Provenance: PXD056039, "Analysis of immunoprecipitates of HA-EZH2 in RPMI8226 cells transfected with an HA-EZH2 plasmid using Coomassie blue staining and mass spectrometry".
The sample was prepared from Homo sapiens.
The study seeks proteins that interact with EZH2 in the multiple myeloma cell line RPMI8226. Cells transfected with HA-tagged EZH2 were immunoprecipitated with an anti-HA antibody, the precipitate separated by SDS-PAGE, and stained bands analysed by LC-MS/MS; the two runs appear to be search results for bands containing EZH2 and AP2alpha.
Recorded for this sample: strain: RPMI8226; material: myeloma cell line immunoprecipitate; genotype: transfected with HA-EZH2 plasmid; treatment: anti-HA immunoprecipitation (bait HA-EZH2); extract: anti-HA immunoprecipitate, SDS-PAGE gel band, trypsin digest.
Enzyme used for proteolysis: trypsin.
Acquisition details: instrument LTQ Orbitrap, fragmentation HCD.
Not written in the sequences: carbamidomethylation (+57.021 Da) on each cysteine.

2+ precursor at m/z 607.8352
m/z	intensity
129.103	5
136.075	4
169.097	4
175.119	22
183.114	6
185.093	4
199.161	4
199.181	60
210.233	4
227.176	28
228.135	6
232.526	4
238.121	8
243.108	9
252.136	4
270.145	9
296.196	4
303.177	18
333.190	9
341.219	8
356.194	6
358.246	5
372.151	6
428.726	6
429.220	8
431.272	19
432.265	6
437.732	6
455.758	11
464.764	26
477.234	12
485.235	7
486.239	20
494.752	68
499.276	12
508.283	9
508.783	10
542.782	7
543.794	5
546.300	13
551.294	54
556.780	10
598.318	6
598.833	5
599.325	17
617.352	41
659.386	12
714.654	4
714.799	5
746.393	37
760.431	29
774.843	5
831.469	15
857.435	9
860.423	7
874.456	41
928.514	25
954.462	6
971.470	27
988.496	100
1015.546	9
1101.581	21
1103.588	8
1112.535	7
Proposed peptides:
  ILNQEWKQR, near certain
Chemical formula: C54H87N17O15
Theoretical neutral mass: 1213.6568 Da
Intensity explained: 67%
Backbone bonds with an ion: 8 of 8
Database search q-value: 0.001
Neutral mass: 1213.656 Da
Order not shown by the fragments: none
Ion assignments: {"175.119": "y1", "199.181": "a2", "227.176": "b2", "228.135": "LN internal", "243.108": "NQ internal", "303.177": "y2", "341.219": "b3", "356.194": "LNQ internal", "372.151": "NQE internal", "428.726": "y6-H2O(2+)", "429.220": "y6-NH3(2+)", "431.272": "y3", "437.732": "y6(2+)", "485.235": "LNQE internal", "486.239": "y7-NH3(2+)", "494.752": "y7(2+)", "542.782": "y8-NH3(2+)", "551.294": "y8(2+)", "598.318": "b5", "598.833": "precursor-H2O(2+)", "599.325": "precursor-NH3(2+)", "617.352": "y4", "746.393": "y5", "857.435": "y6-NH3", "874.456": "y6", "971.470": "y7-NH3", "988.496": "y7", "1101.581": "y8"}